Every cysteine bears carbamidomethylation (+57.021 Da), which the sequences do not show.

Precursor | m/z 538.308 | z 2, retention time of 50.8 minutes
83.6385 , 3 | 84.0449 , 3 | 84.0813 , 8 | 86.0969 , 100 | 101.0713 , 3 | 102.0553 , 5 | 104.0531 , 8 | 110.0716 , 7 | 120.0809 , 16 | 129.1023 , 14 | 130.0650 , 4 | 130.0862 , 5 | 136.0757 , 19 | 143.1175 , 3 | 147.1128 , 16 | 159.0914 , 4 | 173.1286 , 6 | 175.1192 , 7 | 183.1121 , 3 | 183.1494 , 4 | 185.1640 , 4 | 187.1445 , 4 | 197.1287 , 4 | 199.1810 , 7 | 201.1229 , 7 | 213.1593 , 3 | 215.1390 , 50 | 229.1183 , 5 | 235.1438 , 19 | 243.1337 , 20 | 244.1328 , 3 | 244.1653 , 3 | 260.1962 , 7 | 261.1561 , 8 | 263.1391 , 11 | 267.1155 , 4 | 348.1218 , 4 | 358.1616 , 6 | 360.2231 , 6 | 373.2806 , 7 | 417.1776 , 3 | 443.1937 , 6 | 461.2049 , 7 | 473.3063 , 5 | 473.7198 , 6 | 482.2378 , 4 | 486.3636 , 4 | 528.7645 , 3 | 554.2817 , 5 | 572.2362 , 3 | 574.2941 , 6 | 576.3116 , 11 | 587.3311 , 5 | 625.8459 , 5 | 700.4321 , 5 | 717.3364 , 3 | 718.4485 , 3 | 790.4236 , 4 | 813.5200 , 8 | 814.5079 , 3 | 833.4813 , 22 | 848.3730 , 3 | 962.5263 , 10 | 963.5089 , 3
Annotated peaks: [(147.1128, "y1 +K"), (260.1962, "y2 +I"), (373.2806, "y3 +L"), (486.3636, "y4 +I"), (718.4485, "y6 +MT"), (833.4813, "y7 +D"), (962.5263, "y8 +E"), (243.1337, "b2 +LE"), (358.1616, "b3 +D"), (129.1023, "y1-H2O"), (130.0862, "y1-NH3"), (572.2362, "b5-H2O"), (215.1390, "a2"), (348.1218, "internal-DMT"), (461.2049, "internal-DMTI"), (84.0449, "immonium E-H2O"), (84.0813, "immonium K-NH3"), (86.0969, "immonium L/I"), (102.0553, "immonium E"), (104.0531, "immonium M")]
Top hit: LEDMTILIK [near certain]
Modified residues: none
Theoretical neutral mass: 1074.5995 Da
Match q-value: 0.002
Protein match: Aconitate hydratase, mitochondrial (PSYICH_LOCUS15597, A0A9P0GMS2)
Location: 585-593
Termini: one end was not made by the enzyme

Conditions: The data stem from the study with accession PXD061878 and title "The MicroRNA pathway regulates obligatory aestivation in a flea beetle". Taxon: Psylliodes chrysocephalus. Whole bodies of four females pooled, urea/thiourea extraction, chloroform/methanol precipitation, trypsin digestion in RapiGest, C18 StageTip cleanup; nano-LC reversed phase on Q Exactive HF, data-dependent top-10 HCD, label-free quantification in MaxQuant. Digestion of the proteins employed trypsin. Fragmentation method: HCD.